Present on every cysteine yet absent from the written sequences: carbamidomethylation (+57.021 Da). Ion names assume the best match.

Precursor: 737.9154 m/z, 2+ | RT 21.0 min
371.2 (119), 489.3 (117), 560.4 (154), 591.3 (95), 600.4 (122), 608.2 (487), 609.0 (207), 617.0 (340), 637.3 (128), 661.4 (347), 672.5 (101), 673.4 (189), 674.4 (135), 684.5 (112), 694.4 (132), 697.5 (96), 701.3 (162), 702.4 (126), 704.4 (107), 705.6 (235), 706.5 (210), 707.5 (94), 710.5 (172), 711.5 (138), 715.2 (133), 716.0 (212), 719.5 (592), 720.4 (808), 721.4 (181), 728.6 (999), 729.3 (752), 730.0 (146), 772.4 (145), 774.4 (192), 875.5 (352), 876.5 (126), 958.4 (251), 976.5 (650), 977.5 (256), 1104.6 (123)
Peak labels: 489.3 y5, 560.4 y6 +A, 661.4 y7 +T, 774.4 y8 +L, 875.5 y9 +T, 976.5 y10 +T, 1104.6 y11 +K, 617.0 y12^2 +Q, 371.2 b3 +IEQ, 600.4 b5 +KT, 701.3 b6 +T, 673.4 a6, 728.6 parent-H2O^2, 876.5 y9 13C, 977.5 y10 13C
Proposed peptide: IEQKTTLTASAGVR (0.99)
Modifications: none; Cleavages seen: 8 of 13; Residues the ladder does not order: I1-E2, S10-R14

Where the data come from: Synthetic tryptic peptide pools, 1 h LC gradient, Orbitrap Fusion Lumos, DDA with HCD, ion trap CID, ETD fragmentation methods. Experimental condition: run type: standard; material: synthetic tryptic peptide pool. Ion dissociation was performed by CID. Fragment tolerance: 0.5 m/z. No biological sample was used; the peptides were synthesised.